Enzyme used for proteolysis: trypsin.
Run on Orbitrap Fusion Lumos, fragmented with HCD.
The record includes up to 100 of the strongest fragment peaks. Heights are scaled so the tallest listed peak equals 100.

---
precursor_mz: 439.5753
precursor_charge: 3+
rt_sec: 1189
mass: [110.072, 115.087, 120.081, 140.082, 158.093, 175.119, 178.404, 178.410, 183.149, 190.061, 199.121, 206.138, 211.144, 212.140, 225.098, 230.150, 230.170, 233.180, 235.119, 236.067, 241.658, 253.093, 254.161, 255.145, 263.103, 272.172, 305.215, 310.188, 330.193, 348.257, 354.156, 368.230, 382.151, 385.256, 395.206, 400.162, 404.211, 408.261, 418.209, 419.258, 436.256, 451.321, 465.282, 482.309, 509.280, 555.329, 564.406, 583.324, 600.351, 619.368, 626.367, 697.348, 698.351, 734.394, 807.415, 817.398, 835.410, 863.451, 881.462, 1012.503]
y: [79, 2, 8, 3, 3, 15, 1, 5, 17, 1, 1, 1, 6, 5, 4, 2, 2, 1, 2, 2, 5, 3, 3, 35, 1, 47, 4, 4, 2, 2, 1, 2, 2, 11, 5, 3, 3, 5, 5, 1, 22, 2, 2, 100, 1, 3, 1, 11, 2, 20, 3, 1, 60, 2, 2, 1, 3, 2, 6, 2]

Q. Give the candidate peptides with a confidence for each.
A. [TMTpro]-MFDHPIPR [0.99]

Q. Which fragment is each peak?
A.
110.072	imm(H)
120.081	imm(F)
158.093	y1-NH3
175.119	y1
183.149	internal PI-CO
211.144	internal PI
225.098	internal DH-CO
235.119	internal HP
241.658	y4++
253.093	internal DH
254.161	y2-H2O
255.145	y2-NH3
263.103	internal FD
272.172	y2
305.215	intact tag
310.188	y5++
368.230	y3-NH3
385.256	y3
400.162	internal FDH
408.261	a1
418.209	b4++
436.256	b1
465.282	y4-NH3
482.309	y4
555.329	a2
583.324	b2
619.368	y5
698.351	b3
734.394	y6
807.415	a4
817.398	b4-H2O
835.410	b4
863.451	y7-H2O
881.462	y7